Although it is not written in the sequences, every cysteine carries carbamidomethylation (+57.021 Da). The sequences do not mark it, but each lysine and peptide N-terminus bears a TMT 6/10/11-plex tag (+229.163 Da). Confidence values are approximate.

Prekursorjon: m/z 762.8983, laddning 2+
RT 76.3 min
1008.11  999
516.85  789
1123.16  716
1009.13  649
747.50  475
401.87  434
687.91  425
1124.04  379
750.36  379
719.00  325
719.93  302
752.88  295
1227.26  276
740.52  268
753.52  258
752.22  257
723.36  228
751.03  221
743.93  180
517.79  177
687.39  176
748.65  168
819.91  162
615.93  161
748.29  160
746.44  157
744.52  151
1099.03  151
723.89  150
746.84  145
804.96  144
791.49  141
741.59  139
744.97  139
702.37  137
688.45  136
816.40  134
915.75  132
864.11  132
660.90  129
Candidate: no peptide assigned

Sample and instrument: Derived from Homo sapiens. Sample details: material: lens capsule; fraction: 23% acetonitrile elution step. The protein sample was treated with trypsin for digestion. The instrument was Orbitrap Fusion, and the fragmentation method was CID. Fragment m/z values are accurate only to about 0.5.